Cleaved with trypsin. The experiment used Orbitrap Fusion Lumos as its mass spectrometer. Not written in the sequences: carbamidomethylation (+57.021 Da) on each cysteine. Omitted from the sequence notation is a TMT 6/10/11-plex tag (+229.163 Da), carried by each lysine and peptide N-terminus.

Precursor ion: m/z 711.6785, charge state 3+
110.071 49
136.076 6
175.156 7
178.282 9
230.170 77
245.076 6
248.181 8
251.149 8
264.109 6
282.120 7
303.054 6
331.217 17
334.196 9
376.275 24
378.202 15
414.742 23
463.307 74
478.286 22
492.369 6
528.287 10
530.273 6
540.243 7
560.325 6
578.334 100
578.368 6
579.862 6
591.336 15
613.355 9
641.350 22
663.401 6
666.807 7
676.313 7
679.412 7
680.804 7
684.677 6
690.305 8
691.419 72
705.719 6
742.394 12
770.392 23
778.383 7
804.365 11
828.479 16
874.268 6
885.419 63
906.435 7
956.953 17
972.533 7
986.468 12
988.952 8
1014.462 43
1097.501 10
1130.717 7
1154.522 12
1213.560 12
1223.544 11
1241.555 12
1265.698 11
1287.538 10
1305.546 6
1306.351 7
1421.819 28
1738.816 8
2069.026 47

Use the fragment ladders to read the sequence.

The 3+ precursor ion, m/z 711.6785, has neutral mass 2132.014 Da.

Start at 19.018 (water plus a proton) and follow the y series from the C-terminus:
y1 376.275: +357.257 = K(+229.16)
y2 463.307: +87.032 = S
y3 578.334: +115.027 = D
y4 691.419: +113.085 = L/I
y5 828.479: +137.060 = H
y7 972.533: +144.054 = a mass that would fit G + S
Delta mass, final y ion to intact peptide (MH+): 1160.49 = residues not identified by this step

b ladder, read from the N-terminal end, beginning with a proton (1.007):
b1 331.217: +330.210 = T with the terminal +229.16
b2 478.286: +147.069 = F
b3 641.350: +163.064 = Y
b4 770.392: +129.042 = E
b5 885.419: +115.027 = D
b6 1014.462: +129.043 = E
b? 1305.546: +291.084 = a mass that would fit C(+57.02) + M

Across the two ladders, b 1014.462 to the complement of y 972.533: 147.03 = M(+15.99)

So far the sequence reads TFYEDEM[Oxidation](144.054 Da)HLDSK, with masses in place of the unread parts. Mass does not tell L from I, so L stands for either.

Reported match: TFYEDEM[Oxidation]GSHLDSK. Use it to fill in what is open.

144.054 Da is GS, whose residues add up to 144.053.
The whole peptide comes to 2132.014 Da, against 2132.014 measured.

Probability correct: 99%
Interpreted peaks: 110.071 (imm(H)) | 136.076 (imm(Y)) | 230.170 (cleaved tag) | 245.076 (int ED) | 251.149 (int HL) | 264.109 (int GSH-H2O) | 282.120 (int GSH) | 331.217 (b1) | 376.275 (y1) | 414.742 (y5++) | 463.307 (y2) | 478.286 (b2) | 560.325 (y3-H2O) | 578.334 (y3) | 613.355 (a3) | 641.350 (b3) | 691.419 (y4) | 742.394 (a4) | 770.392 (b4) | 828.479 (y5) | 885.419 (b5) | 972.533 (y7) | 986.468 (a6) | 1014.462 (b6) | 1097.501 (b7-CH4SO) | 1154.522 (b8-CH4SO) | 1241.555 (b9-CH4SO) | 1287.538 (b9-H2O) | 1305.546 (b9) | 1738.816 (y13-CH4SO)